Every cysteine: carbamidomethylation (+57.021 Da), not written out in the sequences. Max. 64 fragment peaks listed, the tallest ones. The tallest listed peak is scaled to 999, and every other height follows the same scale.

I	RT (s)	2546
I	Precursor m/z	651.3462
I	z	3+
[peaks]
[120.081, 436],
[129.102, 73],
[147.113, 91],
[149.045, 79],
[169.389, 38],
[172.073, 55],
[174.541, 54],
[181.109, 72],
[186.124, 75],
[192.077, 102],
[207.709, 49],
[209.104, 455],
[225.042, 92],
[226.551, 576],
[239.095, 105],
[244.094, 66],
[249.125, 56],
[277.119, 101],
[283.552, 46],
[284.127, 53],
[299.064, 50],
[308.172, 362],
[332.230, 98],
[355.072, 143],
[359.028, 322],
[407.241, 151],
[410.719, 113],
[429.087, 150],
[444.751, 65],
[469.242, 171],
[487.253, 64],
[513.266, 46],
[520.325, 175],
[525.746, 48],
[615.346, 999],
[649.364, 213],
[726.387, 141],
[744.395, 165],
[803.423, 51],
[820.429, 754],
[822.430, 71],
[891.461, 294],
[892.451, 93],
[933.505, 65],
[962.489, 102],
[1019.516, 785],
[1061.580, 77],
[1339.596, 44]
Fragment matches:
147.113  y1 +K
332.230  y3 +GK
615.346  y6 +PGE
744.395  y7 +E
891.461  y8 +F
962.489  y9 +A
1019.516  y10 +G
209.104  b2 +AH
308.172  b3 +V
407.241  b4 +V
520.325  b5 +L
649.364  b6 +E
820.429  b8 +NG
410.719  b8^2+
933.505  b9 +I
1061.580  b11 +GA
129.102  y1-H2O
726.387  y7-H2O
487.253  b10-NH3^2+
181.109  a2
172.073  int. NG
186.124  int. GK
244.094  int. EN
249.125  int. FE-CO
277.119  int. FE
469.242  int. PGEGK
120.081  Imm-F
Rank 1: AHVVLENGIGAFEPGEGKK
How sure: 0.99
Modified residues: none; Chemical formula: C87H138N24O27; Matched intensity: 73%; Backbone bonds with an ion: 13 of 18; Neutral mass: 1951.017 Da; Order taken from the database: A1-H2, N7-G8, P14-E16, G17-K18

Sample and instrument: The origin of the sample is Fomitopsis pinicola. The digestion used trypsin. Source instrument: Orbitrap Exploris 480.